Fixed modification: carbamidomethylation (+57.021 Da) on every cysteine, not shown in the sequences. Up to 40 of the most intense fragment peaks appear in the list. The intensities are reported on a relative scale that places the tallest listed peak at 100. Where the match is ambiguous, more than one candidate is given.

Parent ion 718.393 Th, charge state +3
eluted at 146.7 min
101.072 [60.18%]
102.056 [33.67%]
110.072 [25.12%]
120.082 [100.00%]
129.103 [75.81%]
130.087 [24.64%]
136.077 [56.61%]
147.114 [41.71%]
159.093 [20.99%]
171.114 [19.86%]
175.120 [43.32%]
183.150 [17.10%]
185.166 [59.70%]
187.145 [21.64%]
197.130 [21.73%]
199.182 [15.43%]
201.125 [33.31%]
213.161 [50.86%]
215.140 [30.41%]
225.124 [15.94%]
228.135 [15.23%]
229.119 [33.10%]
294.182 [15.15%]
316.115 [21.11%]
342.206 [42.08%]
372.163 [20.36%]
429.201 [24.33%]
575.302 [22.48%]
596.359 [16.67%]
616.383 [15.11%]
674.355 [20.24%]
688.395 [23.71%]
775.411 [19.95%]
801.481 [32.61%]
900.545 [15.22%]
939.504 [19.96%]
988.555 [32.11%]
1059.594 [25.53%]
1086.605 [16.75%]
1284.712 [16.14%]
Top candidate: LVEVIDAEPTGEVLLDEALK
Reliability: 0.90
Chemical formula: C96H161N21O34
Matched intensity: 41%
Bonds covered: 9 of 19
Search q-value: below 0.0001
Source protein: Vacuolar protein sorting-associated protein 74 (CAALFM_C202000WA, A0A1D8PGG5)
Residues: 119-138
Species: Candida albicans
Precursor neutral mass: 2152.157 Da
Order not shown by the fragments: L1-V2, V4-E8, P9-T10, G11-E12, D16-L19
Annotation: 102.056 immonium E; 129.103 y1-H2O; 130.087 y1-NH3; 147.114 y1; 185.166 a2; 213.161 b2; 316.115 int. DAE; 342.206 b3; 429.201 int. IDAE; 575.302 y5; 688.395 y6; 801.481 y7; 900.545 y8; 1086.605 y10; 1284.712 y12

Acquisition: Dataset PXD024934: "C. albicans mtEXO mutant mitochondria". The sample comes from Candida albicans. Recorded for this sample: material: isolated mitochondria; extract: FASP trypsin digest. Cleavage enzyme: trypsin. Instrument: LTQ Orbitrap Elite, HCD.